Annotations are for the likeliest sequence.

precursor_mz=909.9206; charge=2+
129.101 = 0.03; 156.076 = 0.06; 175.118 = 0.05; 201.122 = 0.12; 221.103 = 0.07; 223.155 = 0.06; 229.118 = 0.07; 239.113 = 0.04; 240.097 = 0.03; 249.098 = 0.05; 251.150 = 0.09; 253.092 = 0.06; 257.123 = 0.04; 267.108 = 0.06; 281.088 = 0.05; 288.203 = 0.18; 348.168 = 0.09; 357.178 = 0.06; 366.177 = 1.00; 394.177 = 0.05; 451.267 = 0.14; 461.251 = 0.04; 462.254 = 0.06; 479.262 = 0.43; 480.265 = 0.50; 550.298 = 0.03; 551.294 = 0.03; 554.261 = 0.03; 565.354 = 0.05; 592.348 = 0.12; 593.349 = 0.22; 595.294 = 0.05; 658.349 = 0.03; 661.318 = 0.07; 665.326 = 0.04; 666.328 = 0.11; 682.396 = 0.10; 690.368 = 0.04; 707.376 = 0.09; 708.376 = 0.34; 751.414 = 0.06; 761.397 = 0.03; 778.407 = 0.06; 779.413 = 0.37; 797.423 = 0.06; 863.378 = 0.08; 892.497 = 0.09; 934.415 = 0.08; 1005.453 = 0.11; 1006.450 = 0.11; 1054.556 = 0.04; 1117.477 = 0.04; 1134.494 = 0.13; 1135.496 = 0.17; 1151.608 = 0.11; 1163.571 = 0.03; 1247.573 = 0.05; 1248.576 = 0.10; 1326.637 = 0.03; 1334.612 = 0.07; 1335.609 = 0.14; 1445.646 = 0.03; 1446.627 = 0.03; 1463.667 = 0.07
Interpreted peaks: 175.12 y1, 288.20 y2, 661.32 y5, 863.38 y7, 934.42 y8, 1005.45 y9, 1134.49 y10, 1247.57 y11, 1334.61 y12, 229.12 b2, 357.18 b3, 1117.48 y10-NH3, 1445.65 y13-NH3, 554.26 b5-H2O, 201.12 a2, 1006.45 y9 M+1, 1135.50 y10 M+1
Sequence: DLQQSIEAASDEEDLR
Confidence in the match: very strong
PTMs: none | Monoisotopic mass: 1817.8279 Da | Precursor error: -0.7 ppm | Matched intensity: 21% | Cleavages seen: 11 of 15 | Measured neutral mass: 1817.827 Da | Order taken from the database: D1-L2, S10-D11, E12-D14

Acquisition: Derived from Mus musculus. FASP digestion with trypsin, immunoaffinity enrichment of carbamyl-lysine peptides with a pan-anti-carbamyl lysine antibody, desalting; nanoLC C18 reversed-phase on an Orbitrap Fusion Lumos, data-dependent acquisition with HCD fragmentation. The sample: material: liver; extract: carbamyl-lysine peptide immunoenrichment. The sample was digested using trypsin. Spectra were recorded on Orbitrap Fusion Lumos using HCD fragmentation.